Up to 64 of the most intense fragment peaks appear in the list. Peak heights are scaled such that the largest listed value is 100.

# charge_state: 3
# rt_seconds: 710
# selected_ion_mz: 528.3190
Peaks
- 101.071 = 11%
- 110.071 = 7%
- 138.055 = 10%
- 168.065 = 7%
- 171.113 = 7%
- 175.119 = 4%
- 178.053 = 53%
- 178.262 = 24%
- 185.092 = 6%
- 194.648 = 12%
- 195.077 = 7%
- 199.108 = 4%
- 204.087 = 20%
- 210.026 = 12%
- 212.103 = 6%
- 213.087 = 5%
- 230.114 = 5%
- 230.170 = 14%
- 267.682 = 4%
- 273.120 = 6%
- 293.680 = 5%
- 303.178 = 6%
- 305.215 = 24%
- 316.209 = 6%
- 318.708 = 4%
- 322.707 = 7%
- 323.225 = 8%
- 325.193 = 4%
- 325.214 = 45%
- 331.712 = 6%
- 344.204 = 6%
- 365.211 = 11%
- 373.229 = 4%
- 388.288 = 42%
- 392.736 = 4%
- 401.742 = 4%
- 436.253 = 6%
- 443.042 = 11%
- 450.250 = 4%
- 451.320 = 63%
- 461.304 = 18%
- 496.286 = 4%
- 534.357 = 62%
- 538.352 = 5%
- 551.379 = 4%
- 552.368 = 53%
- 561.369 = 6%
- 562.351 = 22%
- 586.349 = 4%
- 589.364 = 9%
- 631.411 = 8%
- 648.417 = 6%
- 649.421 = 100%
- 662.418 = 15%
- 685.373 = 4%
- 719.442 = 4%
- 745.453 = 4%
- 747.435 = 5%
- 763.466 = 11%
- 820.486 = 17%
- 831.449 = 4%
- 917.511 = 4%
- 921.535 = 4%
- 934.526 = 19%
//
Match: TK[TMTpro]QTGNPTK[TMTpro]
Estimated confidence: almost certain, 99%
Other possibilities: none found
Formula: C56[13C]14H121N15[15N]4O21; Matched intensity: 58%; Cleavages seen: 7 of 8; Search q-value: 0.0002; From protein: Prenylcysteine oxidase 1 (Pcyox1, Q9CQF9); Species: Mus musculus; Measured neutral mass: 1581.935 Da; Order not shown by the fragments: T1-K2
Fragment matches: imm Q (101.071); PT-CO internal (171.113); PT internal (199.108); NP internal (212.103); QT internal (230.114); b2²⁺ (267.682); TGN internal (273.120); whole tag (305.215); y3-H2O²⁺ (316.209); b3-H2O²⁺ (322.707); y3²⁺ (325.214); b3²⁺ (331.712); b4-H2O²⁺ (373.229); b5-H2O²⁺ (401.742); y1 (451.320); b2 (534.357); y2 (552.368); K[TMTpro]Q internal (561.369); y3-H2O (631.411); y3 (649.421); b3 (662.418); K[TMTpro]QTG internal (719.442); b4-H2O (745.453); b4 (763.466); b5 (820.486); b6-NH3 (917.511); y6 (921.535); b6 (934.526)

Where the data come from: The biological material was derived from Mus musculus. Heart tissue was minced, homogenized and lysed in 9 M urea, 50 mM Tris pH 8 with phosphatase and protease inhibitors. LC-MS/MS was run on an Orbitrap Fusion Lumos. Conditions of this sample: material: heart. The digesting enzyme was trypsin. MS instrument: Orbitrap Fusion Lumos | fragmentation: HCD.